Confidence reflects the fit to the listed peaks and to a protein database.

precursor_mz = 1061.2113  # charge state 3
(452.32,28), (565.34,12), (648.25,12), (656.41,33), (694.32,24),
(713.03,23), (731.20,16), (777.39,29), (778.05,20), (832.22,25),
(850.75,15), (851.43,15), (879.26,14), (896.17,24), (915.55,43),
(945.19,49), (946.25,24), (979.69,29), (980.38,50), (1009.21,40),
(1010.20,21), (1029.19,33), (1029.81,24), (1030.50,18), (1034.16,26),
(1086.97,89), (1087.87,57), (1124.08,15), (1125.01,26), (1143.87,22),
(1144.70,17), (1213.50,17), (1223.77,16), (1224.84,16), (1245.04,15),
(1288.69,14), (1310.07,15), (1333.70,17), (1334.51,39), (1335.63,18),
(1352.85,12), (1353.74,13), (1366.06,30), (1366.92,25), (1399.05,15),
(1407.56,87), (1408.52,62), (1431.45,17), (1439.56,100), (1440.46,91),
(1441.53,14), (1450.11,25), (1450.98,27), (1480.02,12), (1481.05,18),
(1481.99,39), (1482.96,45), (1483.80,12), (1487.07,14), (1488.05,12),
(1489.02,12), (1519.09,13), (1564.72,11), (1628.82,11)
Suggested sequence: [+304.2054]-FLEANK[+304.2054]IEFEEVDITM[+15.9949]SEEQR
Assignment confidence: almost certain, 99%
Modified residues: an iTRAQ 8-plex tag on the N-terminus, an iTRAQ 8-plex tag on K6 and oxidation on M16
Share of listed intensity explained: 33%
Cleavages seen: 12 of 20
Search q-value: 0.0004
Protein match: SH3 domain binding glutamate-rich protein like 2 (Sh3bgrl2, A0ABK0LV52)
Position in protein: 26-46
Order not fixed by the main ion series: A4-K6, F9-E10, T15-M16, S17-R21
Fragment ions:
452.32 → b1+
565.34 → b2+
648.25 → y5+
656.41 → b6++
694.32 → b3+
713.03 → b7++
777.39 → y6-H2O+ or b8++
851.43 → a5+ or b9++
896.17 → y7+
915.55 → b10++
980.38 → b11++
1009.21 → y8+
1010.20 → y8+ isotope
1029.81 → b12++
1086.97 → b13++
1143.87 → b14++
1223.77 → y10+
1245.04 → y18++
1366.06 → y20++
1431.45 → b19-H2O++
1628.82 → y13+

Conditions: The sample material stems from Rattus rattus. The sample: material: INS-1E insulinoma cells; strain: INS-1E. Protease used: trypsin. Spectra were recorded on LTQ Orbitrap Velos using CID fragmentation. Fragment masses are of low resolution, good to about 0.5 m/z.